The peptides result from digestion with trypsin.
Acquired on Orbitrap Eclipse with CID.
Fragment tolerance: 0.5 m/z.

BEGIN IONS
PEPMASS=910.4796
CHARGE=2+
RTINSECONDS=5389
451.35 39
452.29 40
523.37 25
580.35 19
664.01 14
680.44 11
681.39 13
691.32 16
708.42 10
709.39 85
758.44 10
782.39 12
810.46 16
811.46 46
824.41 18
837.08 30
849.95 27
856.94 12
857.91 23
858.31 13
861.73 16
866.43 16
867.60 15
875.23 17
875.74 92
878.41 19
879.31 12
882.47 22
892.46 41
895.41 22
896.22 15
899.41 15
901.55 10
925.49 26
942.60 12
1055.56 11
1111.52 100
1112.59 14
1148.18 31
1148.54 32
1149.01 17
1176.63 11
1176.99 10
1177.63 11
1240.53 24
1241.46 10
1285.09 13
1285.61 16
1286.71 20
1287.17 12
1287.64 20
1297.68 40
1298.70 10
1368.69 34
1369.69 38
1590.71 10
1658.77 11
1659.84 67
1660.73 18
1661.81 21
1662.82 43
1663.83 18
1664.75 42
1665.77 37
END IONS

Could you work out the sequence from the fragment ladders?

From precursor m/z 910.4796 and charge 2+, the neutral mass comes to 1818.945 Da.

For the y series, read from the C-terminus and start from water plus a proton (19.018):
y1 451.35: +432.33 = K(+304.21)
y2 580.35: +129.00 = E
y4 824.41: +244.06 = a gap, perhaps D + E, or F + P, or L/I + M, or M(+15.99) + P
y5 925.49: +101.08 = T
y7 1297.68: +372.19 = a mass that would fit W + W
y8 1368.69: +71.01 = A
From the end of the y ladder to the whole peptide (MH+): 451.26 = F with the terminal +304.21

b ladder as read from the N-terminus, with a proton (1.007) as the base:
b1 452.29: +451.28 = F with the terminal +304.21
b2 523.37: +71.08 = A
b4 895.41: +372.04 = a mass that would fit W + W
b? 1240.53: +345.12 = a gap that this step does not resolve
b? 1369.69: +129.16 = E
The last b ion falls 432.25 short of MH+ minus water, which corresponds to K(+304.21)

Together the steps give (+304.21)-FA[gap 372.04]T[gap 244.06]EK(+304.21), with each open stretch written as its mass.

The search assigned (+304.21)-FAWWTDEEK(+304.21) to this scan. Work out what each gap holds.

372.04: WW, 372.159 by calculation
244.06: DE, 244.070 by calculation
The whole peptide comes to 1818.944 Da, against 1818.945 measured.

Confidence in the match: confident, 99%
Marked peaks: y1 = 451.35, b1 = 452.29, b2 = 523.37, y2 = 580.35, a3 = 681.39, b3-18 or y3-18 = 691.32, y3 or b3 = 709.39, y4 = 824.41, b4 = 895.41, b4 M+1 = 896.22, p-18^2 = 901.55, y5 = 925.49, y6 or b6 = 1111.52, b7 = 1240.53, b7 M+1 = 1241.46, y7 = 1297.68, y7 M+1 = 1298.70, y8 = 1368.69, b8 = 1369.69